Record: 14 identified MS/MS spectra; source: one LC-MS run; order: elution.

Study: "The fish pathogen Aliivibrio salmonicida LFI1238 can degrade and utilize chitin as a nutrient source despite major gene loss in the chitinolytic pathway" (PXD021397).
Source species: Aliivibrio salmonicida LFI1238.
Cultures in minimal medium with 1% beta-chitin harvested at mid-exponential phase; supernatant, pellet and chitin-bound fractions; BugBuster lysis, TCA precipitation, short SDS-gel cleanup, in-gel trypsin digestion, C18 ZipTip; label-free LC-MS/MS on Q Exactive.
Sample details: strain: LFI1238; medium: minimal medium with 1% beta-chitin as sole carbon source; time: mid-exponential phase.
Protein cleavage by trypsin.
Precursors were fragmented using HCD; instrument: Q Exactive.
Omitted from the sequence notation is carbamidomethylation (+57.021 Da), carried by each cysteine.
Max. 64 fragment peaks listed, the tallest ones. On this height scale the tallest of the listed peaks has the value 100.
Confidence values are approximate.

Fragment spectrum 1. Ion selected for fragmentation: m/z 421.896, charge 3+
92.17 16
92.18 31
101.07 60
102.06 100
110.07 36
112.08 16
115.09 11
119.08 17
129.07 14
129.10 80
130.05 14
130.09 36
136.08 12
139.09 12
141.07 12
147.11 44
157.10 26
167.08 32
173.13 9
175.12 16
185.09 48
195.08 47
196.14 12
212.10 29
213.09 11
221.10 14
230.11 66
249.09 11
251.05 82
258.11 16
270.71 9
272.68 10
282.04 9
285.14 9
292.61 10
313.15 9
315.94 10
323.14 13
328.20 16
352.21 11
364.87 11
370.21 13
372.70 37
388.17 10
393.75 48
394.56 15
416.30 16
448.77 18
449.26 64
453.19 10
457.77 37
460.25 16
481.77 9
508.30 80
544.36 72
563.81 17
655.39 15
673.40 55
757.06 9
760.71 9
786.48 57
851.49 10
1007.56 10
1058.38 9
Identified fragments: 147.11 -> y1 +K; 416.30 -> y3 +LR; 544.36 -> y4 +Q; 272.68 -> y4^2+; 673.40 -> y5 +E; 786.48 -> y6 +L; 393.75 -> y6^2+; 457.77 -> y7^2+ +Q; 508.30 -> y8^2+ +T; 249.09 -> b2 +M[+15.9949]T; 129.10 -> y1-H2O; 130.09 -> y1-NH3; 655.39 -> y5-H2O; 328.20 -> y5-H2O^2+; 448.77 -> y7-H2O^2+; 449.26 -> y7-NH3^2+; 185.09 -> b2-CH4SO; 221.10 -> a2; 101.07 -> immonium Q; 102.06 -> immonium E
Best hit: M[+15.9949]TTQLEQLRK
Confidence in the match: secure
PTMs: oxidation on M1 | Protein: Transaldolase (tal, B6ERE2) | Location: 1-10 | Organism: Aliivibrio salmonicida | Neutral mass: 1262.666 Da

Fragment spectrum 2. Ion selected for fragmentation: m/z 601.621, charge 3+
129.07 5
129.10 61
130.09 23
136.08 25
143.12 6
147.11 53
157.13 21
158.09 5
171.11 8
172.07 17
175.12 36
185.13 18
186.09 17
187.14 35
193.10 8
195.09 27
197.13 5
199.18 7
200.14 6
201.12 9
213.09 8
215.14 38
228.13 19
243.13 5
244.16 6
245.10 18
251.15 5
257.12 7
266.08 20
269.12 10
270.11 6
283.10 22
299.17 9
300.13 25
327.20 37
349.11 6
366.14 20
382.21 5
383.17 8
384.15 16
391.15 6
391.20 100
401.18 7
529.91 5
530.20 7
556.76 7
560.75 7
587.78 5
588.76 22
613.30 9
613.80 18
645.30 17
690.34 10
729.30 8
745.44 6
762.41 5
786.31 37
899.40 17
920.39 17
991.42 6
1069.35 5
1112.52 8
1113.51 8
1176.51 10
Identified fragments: 147.11 -> y1 +K; 391.20 -> y3 +PM[+15.9949]; 920.39 -> y8; 991.42 -> y9 +A; 1176.51 -> y12 +GGA; 588.76 -> y12^2+; 645.30 -> y13^2+ +L; 172.07 -> b2 +NG; 300.13 -> b3 +Q; 401.18 -> b4 +T; 129.10 -> y1-H2O; 130.09 -> y1-NH3; 327.20 -> y3-CH4SO; 556.76 -> y12-CH4SO^2+; 613.30 -> y13-CH4SO^2+; 283.10 -> b3-NH3; 383.17 -> b4-H2O; 384.15 -> b4-NH3; 186.09 -> internal-GGA; 228.13 -> internal-LGG; 257.12 -> internal-GGAA; 299.17 -> internal-LGGA; 136.08 -> immonium Y
Best hit: NGQTILGGAAGGHYDPM[+15.9949]K
Confidence in the match: secure
PTMs: oxidation on M17 | Protein: Superoxide dismutase [Cu-Zn] (sodC, B6ERD2) | Location: 77-94 | Organism: Aliivibrio salmonicida | Neutral mass: 1801.841 Da

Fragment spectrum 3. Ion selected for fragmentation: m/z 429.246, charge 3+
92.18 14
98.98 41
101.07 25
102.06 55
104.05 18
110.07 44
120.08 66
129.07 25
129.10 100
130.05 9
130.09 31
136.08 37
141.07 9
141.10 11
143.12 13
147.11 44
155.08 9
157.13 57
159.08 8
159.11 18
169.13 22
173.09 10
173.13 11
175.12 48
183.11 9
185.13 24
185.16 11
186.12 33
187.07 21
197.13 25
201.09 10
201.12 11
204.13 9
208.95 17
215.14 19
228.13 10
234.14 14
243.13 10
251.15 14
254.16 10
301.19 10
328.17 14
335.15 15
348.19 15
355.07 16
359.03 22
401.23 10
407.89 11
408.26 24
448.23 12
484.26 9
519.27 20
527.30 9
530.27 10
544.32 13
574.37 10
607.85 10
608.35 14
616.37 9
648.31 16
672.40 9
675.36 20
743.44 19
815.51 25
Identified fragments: 147.11 -> y1 +K; 574.37 -> y5; 815.51 -> y8 +GAL; 408.26 -> y8^2+; 607.85 -> y12^2+; 129.07 -> b2 +AG; 129.10 -> y1-H2O; 130.09 -> y1-NH3; 101.07 -> a2; 102.06 -> immonium E; 608.35 -> y12^2+ isotope
Best hit: AGENVGALLRGTK
Confidence in the match: probable
PTMs: none | Protein: Elongation factor Tu (tuf, B6ENS0) | Location: 271-283 | Organism: Aliivibrio salmonicida | Neutral mass: 1284.716 Da
Probable co-eluting peptide: AKPVMIEAICR (3+), giving 175.12 -> y1; 335.15 -> y2; 448.23 -> y3; 519.27 -> y4; 527.30 -> b5; 648.31 -> y5

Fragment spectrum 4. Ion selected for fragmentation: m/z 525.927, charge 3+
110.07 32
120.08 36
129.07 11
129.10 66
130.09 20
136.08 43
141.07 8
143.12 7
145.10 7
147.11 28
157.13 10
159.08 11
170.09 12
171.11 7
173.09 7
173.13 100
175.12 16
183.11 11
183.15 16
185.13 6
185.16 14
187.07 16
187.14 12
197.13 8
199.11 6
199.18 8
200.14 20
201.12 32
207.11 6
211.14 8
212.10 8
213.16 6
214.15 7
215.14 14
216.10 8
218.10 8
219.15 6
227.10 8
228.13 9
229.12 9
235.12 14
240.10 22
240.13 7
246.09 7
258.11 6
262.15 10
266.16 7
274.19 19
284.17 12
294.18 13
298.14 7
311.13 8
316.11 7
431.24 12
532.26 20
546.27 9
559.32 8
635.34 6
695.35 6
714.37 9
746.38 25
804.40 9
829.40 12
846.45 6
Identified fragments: 147.11 -> y1 +K; 284.17 -> y2 +H; 431.24 -> y3 +F; 546.27 -> y4 +D; 746.38 -> y6 +SI; 201.12 -> b2 +SI; 129.10 -> y1-H2O; 130.09 -> y1-NH3; 266.16 -> y2-H2O; 183.11 -> b2-H2O; 173.13 -> a2; 110.07 -> immonium H; 120.08 -> immonium F
Best hit: SIEQADSVSIDFHK
Confidence in the match: probable
PTMs: none | Protein: L-2,4-diaminobutyrate decarboxylase (VSAL_I0134, B6EP92) | Location: 313-326 | Organism: Aliivibrio salmonicida | Neutral mass: 1574.759 Da

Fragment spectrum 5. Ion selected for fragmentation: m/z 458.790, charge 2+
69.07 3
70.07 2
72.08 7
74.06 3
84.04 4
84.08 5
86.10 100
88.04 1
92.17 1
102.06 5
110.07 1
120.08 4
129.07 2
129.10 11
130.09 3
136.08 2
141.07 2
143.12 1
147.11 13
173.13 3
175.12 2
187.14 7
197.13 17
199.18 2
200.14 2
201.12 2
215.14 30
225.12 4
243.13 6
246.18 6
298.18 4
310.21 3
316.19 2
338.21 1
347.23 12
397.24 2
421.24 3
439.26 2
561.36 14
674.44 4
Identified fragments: 147.11 -> y1 +K; 246.18 -> y2 +V; 347.23 -> y3 +T; 561.36 -> y5 +TI; 674.44 -> y6 +I; 243.13 -> b2 +EL; 129.10 -> y1-H2O; 130.09 -> y1-NH3; 225.12 -> b2-H2O; 338.21 -> b3-H2O; 439.26 -> b4-H2O; 102.06 -> a1; 215.14 -> a2; 173.13 -> internal-TV-CO; 201.12 -> internal-TV; 298.18 -> internal-TIT-H2O; 316.19 -> internal-TIT; 72.08 -> immonium V; 74.06 -> immonium T; 84.04 -> immonium E-H2O; 84.08 -> immonium K-NH3; 86.10 -> immonium L/I
Best hit: ELITITVK
Confidence in the match: secure
PTMs: none | Protein: Exported protein (VSAL_I2033, B6EHQ7) | Location: 42-49 | Organism: Aliivibrio salmonicida | Neutral mass: 915.565 Da

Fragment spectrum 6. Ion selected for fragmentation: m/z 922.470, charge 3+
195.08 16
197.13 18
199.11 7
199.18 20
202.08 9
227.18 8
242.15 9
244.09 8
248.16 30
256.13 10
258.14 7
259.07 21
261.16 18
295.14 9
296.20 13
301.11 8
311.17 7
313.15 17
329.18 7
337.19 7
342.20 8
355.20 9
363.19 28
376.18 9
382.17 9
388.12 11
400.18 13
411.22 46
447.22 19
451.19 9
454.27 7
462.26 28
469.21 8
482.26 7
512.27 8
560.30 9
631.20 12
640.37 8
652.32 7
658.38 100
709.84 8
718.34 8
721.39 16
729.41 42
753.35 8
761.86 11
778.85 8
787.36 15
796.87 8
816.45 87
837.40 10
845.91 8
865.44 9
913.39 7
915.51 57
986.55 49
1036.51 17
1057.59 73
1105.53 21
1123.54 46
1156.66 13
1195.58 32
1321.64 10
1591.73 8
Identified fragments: 248.16 -> y2 +TK; 363.19 -> y3 +D; 462.26 -> y4 +V; 658.38 -> y6 +PV; 729.41 -> y7 +A; 816.45 -> y8 +S; 915.51 -> y9 +V; 986.55 -> y10 +A; 1057.59 -> y11 +A; 1156.66 -> y12 +V; 227.18 -> b2 +LL; 342.20 -> b3 +D; 721.39 -> b6 +ELH; 865.44 -> b8 +GS; 1036.51 -> b10 +GN; 1123.54 -> b11 +S; 1321.64 -> b13 +PT; 718.34 -> b14^2+ +N; 761.86 -> b15^2+ +S; 640.37 -> y6-H2O; 1105.53 -> b11-H2O; 652.32 -> b13-H2O^2+; 709.84 -> b14-NH3^2+; 1591.73 -> b16-H2O; 845.91 -> b17-H2O^2+; 199.18 -> a2; 197.13 -> internal-PV; 199.11 -> internal-PT; 202.08 -> internal-NS; 242.15 -> internal-VAA; 256.13 -> internal-SAP; 258.14 -> internal-SVA; 295.14 -> internal-PTN-H2O; 296.20 -> internal-PVV; 313.15 -> internal-PTN; 329.18 -> internal-SVAA; 355.20 -> internal-VSAP; 400.18 -> internal-NSPT; 411.22 -> internal-PVVD; 512.27 -> internal-PVVDT
Best hit: LLDELHGSGNSPTNSSVAAVSAPVVDTK
Confidence in the match: secure
PTMs: none | Protein: Chemotaxis protein CheA (cheA, B6EJB7) | Location: 215-242 | Organism: Aliivibrio salmonicida | Neutral mass: 2764.388 Da

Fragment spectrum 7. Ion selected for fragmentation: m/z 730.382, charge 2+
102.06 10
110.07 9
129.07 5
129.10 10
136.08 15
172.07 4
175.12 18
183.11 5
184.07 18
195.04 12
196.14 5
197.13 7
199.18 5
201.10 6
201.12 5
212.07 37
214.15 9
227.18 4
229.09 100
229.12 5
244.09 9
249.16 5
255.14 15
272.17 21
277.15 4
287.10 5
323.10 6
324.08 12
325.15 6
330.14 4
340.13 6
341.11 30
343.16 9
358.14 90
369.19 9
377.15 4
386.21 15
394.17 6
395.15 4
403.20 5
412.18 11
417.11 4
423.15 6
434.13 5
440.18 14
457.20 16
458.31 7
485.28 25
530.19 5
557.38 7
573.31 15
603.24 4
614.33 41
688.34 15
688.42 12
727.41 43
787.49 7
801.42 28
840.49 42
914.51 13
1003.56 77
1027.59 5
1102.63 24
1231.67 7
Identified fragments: 175.12 -> y1 +R; 272.17 -> y2 +P; 386.21 -> y3 +N; 485.28 -> y4 +V; 614.33 -> y5 +E; 727.41 -> y6 +I; 840.49 -> y7 +L; 1003.56 -> y8 +Y; 1102.63 -> y9 +V; 1231.67 -> y10 +E; 229.09 -> b2 +NN; 358.14 -> b3 +E; 457.20 -> b4 +V; 255.14 -> y2-NH3; 369.19 -> y3-NH3; 212.07 -> b2-NH3; 340.13 -> b3-H2O; 341.11 -> b3-NH3; 440.18 -> b4-NH3; 603.24 -> b5-NH3; 201.10 -> a2; 330.14 -> a3; 199.18 -> internal-LI-CO; 201.12 -> internal-EV-CO; 227.18 -> internal-LI; 229.12 -> internal-EV; 244.09 -> internal-NE; 249.16 -> internal-YL-CO; 277.15 -> internal-YL; 325.15 -> internal-NEV-H2O; 343.16 -> internal-NEV; 102.06 -> immonium E; 136.08 -> immonium Y
Best hit: NNEVYLIEVNPR
Confidence in the match: secure
PTMs: none | Protein: Carbamoyl phosphate synthase large chain (carB, B6END0) | Location: 833-844 | Organism: Aliivibrio salmonicida | Neutral mass: 1458.749 Da
Probable co-eluting peptide: NGDM[+15.9949]LILDAVNNR (2+), giving 172.07 -> b2; 287.10 -> b3; 403.20 -> y3; 434.13 -> b4; 573.31 -> y5; 688.34 -> y6; 801.42 -> y7; 914.51 -> y8; 1027.59 -> y9

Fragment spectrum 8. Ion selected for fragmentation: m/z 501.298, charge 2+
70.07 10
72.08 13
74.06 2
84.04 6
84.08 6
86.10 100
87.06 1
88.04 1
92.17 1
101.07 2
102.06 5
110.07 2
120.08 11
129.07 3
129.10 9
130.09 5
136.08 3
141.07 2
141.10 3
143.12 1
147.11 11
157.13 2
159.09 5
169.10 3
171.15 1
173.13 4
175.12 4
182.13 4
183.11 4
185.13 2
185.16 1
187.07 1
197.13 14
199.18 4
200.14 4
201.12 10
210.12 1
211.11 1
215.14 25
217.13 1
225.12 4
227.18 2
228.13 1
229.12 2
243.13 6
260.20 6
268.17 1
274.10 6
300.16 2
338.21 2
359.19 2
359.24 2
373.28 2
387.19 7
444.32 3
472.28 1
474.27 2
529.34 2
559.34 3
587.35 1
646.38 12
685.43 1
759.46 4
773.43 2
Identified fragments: 147.11 -> y1 +K; 260.20 -> y2 +I; 373.28 -> y3 +L; 444.32 -> y4 +A; 559.34 -> y5 +D; 646.38 -> y6 +S; 759.46 -> y7 +L; 243.13 -> b2 +EL; 129.10 -> y1-H2O; 130.09 -> y1-NH3; 225.12 -> b2-H2O; 338.21 -> b3-H2O; 102.06 -> a1; 215.14 -> a2; 157.13 -> internal-AL-CO; 173.13 -> internal-LS-CO; 183.11 -> internal-LS-H2O; 185.13 -> internal-AL; 187.07 -> internal-DA; 199.18 -> internal-LL-CO; 201.12 -> internal-LS; 227.18 -> internal-LL; 274.10 -> internal-SDA; 300.16 -> internal-DAL; 387.19 -> internal-LSDA; 84.04 -> immonium E-H2O; 84.08 -> immonium K-NH3; 86.10 -> immonium L/I; 88.04 -> immonium D
Best hit: ELLSDALIK
Confidence in the match: secure
PTMs: none | Protein: Lipoprotein (VSAL_I0270, B6EPH5) | Location: 149-157 | Organism: Aliivibrio salmonicida | Neutral mass: 1000.581 Da
Probable co-eluting peptide: QVWIDALR (2+), giving 175.12 -> y1; 228.13 -> b2; 359.24 -> y3; 474.27 -> y4; 587.35 -> y5; 773.43 -> y6

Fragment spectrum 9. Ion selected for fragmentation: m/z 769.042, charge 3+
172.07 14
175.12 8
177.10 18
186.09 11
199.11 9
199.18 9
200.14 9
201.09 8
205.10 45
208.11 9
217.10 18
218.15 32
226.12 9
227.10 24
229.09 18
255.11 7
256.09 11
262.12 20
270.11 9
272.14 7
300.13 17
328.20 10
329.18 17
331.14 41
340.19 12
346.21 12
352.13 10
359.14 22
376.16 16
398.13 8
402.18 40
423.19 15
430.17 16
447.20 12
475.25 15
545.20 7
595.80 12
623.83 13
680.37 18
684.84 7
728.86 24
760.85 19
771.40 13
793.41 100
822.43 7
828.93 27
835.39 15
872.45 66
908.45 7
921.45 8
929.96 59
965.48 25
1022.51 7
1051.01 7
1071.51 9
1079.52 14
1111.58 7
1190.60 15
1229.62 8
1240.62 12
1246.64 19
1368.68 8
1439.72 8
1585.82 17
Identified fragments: 218.15 -> y2 +AK; 346.21 -> y3 +Q; 475.25 -> y4 +E; 1246.64 -> y10; 623.83 -> y10^2+; 680.37 -> y11^2+ +L; 1585.82 -> y13 +PE; 793.41 -> y13^2+; 828.93 -> y14^2+ +A; 872.45 -> y15^2+ +S; 929.96 -> y16^2+ +D; 965.48 -> y17^2+ +A; 1051.01 -> y19^2+ +GN; 1079.52 -> y20^2+ +G; 205.10 -> b2 +FG; 262.12 -> b3 +G; 376.16 -> b4 +N; 447.20 -> b5 +A; 200.14 -> y2-H2O; 328.20 -> y3-H2O; 329.18 -> y3-NH3; 1229.62 -> y10-NH3; 921.45 -> y16-NH3^2+; 359.14 -> b4-NH3; 430.17 -> b5-NH3; 545.20 -> b6-NH3; 177.10 -> a2; 172.07 -> internal-GN; 186.09 -> internal-NA; 199.11 -> internal-PE-CO; 227.10 -> internal-PE; 229.09 -> internal-GGN; 300.13 -> internal-GGNA; 340.19 -> internal-PEL
Best hit: FGGNADSAPELPRELFEEQAK
Confidence in the match: secure
PTMs: none | Protein: Trigger factor (tig, B6EHK2) | Location: 321-341 | Organism: Aliivibrio salmonicida | Neutral mass: 2304.104 Da

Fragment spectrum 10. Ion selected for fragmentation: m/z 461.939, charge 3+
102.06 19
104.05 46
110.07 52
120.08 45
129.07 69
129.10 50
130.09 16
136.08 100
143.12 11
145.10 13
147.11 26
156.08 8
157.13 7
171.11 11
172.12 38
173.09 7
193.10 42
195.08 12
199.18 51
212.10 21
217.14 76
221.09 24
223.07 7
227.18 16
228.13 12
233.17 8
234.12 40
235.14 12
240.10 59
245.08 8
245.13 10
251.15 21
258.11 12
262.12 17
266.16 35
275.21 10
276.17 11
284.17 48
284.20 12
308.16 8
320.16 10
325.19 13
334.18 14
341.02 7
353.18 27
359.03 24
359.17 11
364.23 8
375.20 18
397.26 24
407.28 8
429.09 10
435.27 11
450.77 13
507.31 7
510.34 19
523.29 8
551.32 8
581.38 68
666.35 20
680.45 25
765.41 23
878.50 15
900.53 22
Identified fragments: 147.11 -> y1 +K; 284.17 -> y2 +H; 397.26 -> y3 +L; 510.34 -> y4 +L; 581.38 -> y5 +A; 680.45 -> y6 +V; 900.53 -> y8 +GY; 450.77 -> y8^2+; 507.31 -> y9^2+ +L; 258.11 -> b2 +EQ; 129.10 -> y1-H2O; 130.09 -> y1-NH3; 266.16 -> y2-H2O; 240.10 -> b2-H2O; 353.18 -> b3-H2O; 523.29 -> b5-H2O; 102.06 -> a1; 284.20 -> internal-LLG; 320.16 -> internal-GYV; 334.18 -> internal-LGY; 364.23 -> internal-LLH; 435.27 -> internal-ALLH; 110.07 -> immonium H; 136.08 -> immonium Y
Best hit: EQLLGYVALLHK
Confidence in the match: secure
PTMs: none | Protein: Ribosomal RNA small subunit methyltransferase G (gidB, B6EHU7) | Location: 25-36 | Organism: Aliivibrio salmonicida | Neutral mass: 1382.795 Da
Probable co-eluting peptide: MINFLVDEFKK (3+), giving 245.13 -> b2; 275.21 -> y2; 359.17 -> b3; 551.32 -> y4; 666.35 -> y5; 765.41 -> y6; 878.50 -> y7

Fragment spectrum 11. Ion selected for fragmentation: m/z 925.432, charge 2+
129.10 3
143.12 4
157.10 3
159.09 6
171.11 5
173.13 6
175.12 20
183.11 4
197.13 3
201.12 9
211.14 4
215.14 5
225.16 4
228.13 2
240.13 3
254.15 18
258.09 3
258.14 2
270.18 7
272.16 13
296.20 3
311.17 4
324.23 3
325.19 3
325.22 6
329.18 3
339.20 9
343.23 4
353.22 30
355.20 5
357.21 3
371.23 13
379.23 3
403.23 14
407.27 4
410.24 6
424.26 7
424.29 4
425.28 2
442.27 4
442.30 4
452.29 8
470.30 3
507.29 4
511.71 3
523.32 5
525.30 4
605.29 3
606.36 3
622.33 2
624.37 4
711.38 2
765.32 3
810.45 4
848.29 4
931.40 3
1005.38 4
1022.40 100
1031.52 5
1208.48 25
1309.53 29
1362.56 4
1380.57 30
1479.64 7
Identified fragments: 175.12 -> y1 +R; 403.23 -> y3 +LD; 605.29 -> y5 +SD; 765.32 -> y6 +C; 1022.40 -> y8 +PC; 511.71 -> y8^2+; 1208.48 -> y9 +W; 1309.53 -> y10 +T; 1380.57 -> y11 +A; 1479.64 -> y12 +V; 157.10 -> b2 +VG; 270.18 -> b3 +L; 371.23 -> b4 +T; 470.30 -> b5 +V; 1005.38 -> y8-NH3; 1362.56 -> y11-H2O; 353.22 -> b4-H2O; 452.29 -> b5-H2O; 523.32 -> b6-H2O; 624.37 -> b7-H2O; 810.45 -> b8-H2O; 129.10 -> a2; 343.23 -> a4; 442.30 -> a5; 143.12 -> internal-GL-CO; 171.11 -> internal-GL; 173.13 -> internal-TV-CO; 183.11 -> internal-TV-H2O; 197.13 -> internal-LT-H2O; 201.12 -> internal-TV; 215.14 -> internal-LT; 254.15 -> internal-GLT-H2O; 258.09 -> internal-PC; 272.16 -> internal-GLT; 159.09 -> immonium W
Best hit: VGLTVATWPCCSDLDR
Confidence in the match: secure
PTMs: only the fixed ones | Protein: Iron ion ABC transporter, periplasmic component (VSAL_p320_27, B6ET68) | Location: 129-144 | Organism: Aliivibrio salmonicida | Neutral mass: 1848.849 Da

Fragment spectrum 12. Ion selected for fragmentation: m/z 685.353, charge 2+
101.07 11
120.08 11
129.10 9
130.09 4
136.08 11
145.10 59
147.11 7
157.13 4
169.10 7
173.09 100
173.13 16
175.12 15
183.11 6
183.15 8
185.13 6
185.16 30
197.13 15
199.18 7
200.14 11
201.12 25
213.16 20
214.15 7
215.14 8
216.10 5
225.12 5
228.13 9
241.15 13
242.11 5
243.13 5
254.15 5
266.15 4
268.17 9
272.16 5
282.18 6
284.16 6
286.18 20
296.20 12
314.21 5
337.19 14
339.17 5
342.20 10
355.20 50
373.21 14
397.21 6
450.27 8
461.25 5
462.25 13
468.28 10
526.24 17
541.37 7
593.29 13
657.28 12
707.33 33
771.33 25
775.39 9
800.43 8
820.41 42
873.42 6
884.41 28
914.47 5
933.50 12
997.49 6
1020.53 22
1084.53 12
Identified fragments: 175.12 -> y1 +R; 526.24 -> y4 +GFM[+15.9949]; 657.28 -> y5 +M; 771.33 -> y6 +N; 884.41 -> y7 +L; 997.49 -> y8 +I; 1084.53 -> y9 +S; 173.09 -> b2 +TA; 286.18 -> b3 +L; 373.21 -> b4 +S; 462.25 -> y4-CH4SO; 593.29 -> y5-CH4SO; 707.33 -> y6-CH4SO; 820.41 -> y7-CH4SO; 933.50 -> y8-CH4SO; 1020.53 -> y9-CH4SO; 268.17 -> b3-H2O; 355.20 -> b4-H2O; 468.28 -> b5-H2O; 145.10 -> a2; 157.13 -> internal-AL-CO; 173.13 -> internal-LS-CO; 183.11 -> internal-LS-H2O; 185.13 -> internal-AL; 200.14 -> internal-LN-CO; 201.12 -> internal-LS; 228.13 -> internal-LN; 254.15 -> internal-ALS-H2O; 272.16 -> internal-ALS; 296.20 -> internal-LSI-H2O; 314.21 -> internal-LSI; 120.08 -> immonium F
Best hit: TALSILNMGFM[+15.9949]R
Confidence in the match: probable
PTMs: oxidation on M11 | Protein: Bisucaberin biosynthesis protein C (bibC, B6EP94) | Location: 505-516 | Organism: Aliivibrio salmonicida | Neutral mass: 1368.691 Da

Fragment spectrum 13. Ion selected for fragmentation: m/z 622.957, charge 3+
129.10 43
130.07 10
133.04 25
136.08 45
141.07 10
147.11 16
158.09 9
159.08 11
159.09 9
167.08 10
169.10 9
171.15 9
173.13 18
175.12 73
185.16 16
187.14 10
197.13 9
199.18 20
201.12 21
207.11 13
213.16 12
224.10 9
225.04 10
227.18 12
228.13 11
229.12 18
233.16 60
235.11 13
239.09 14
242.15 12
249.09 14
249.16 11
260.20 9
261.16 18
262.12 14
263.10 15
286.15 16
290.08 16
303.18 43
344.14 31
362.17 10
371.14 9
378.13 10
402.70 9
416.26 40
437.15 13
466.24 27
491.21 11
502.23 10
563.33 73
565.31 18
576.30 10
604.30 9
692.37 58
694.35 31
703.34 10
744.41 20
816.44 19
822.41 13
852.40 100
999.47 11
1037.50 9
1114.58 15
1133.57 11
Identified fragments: 175.12 -> y1 +R; 303.18 -> y2 +Q; 416.26 -> y3 +L; 563.33 -> y4 +F; 692.37 -> y5 +E; 852.40 -> y6 +C; 999.47 -> y7 +F; 159.08 -> b2 +GT; 158.09 -> y1-NH3; 286.15 -> y2-NH3; 141.07 -> b2-H2O; 502.23 -> b5-H2O; 362.17 -> internal-TM[+15.9949]I; 437.15 -> internal-FCE; 133.04 -> immonium C(cam)
Best hit: GTTM[+15.9949]IFNSFCEFLQR
Confidence in the match: secure
PTMs: oxidation on M4 | Protein: Erythronate-4-phosphate dehydrogenase (pdxB, B6EIW3) | Location: 267-281 | Organism: Aliivibrio salmonicida | Neutral mass: 1865.849 Da
Probable co-eluting peptide: LFDDLILNTQEVYQR (3+), giving 261.16 -> b2; 466.24 -> y3; 491.21 -> b4; 565.31 -> y4; 604.30 -> b5; 694.35 -> y5; 822.41 -> y6; 1037.50 -> y8

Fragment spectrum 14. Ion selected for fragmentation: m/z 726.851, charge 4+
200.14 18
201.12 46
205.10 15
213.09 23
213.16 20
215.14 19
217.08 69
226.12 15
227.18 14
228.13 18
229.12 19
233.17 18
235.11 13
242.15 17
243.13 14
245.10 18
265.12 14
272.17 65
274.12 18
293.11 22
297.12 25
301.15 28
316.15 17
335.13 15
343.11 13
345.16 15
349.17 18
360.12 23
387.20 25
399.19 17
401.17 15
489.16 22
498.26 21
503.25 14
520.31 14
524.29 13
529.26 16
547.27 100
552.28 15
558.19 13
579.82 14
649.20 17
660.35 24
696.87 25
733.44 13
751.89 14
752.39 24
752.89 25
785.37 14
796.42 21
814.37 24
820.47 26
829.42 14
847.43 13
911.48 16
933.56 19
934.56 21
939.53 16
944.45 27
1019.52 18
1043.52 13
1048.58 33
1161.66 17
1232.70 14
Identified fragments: 520.31 -> y4; 733.44 -> y6 +GR; 820.47 -> y7 +S; 933.56 -> y8 +L; 1048.58 -> y9 +D; 1161.66 -> y10 +L; 1232.70 -> y11 +A; 696.87 -> y12^2+ +C; 796.42 -> y14^2+ +AQ; 205.10 -> b2 +FG; 552.28 -> b5 +FSL; 751.89 -> y13-H2O^2+; 752.39 -> y13-NH3^2+; 524.29 -> a5; 752.89 -> y13-NH3^2+ isotope; 934.56 -> y8 isotope
Best hit: FGFSLPM[+15.9949]DECLAQCALDLSGRPYLK
Confidence in the match: probable
PTMs: oxidation on M7 | Protein: Histidine biosynthesis bifunctional protein HisB (hisB, B6EJ90) | Location: 258-282 | Organism: Aliivibrio salmonicida | Neutral mass: 2903.375 Da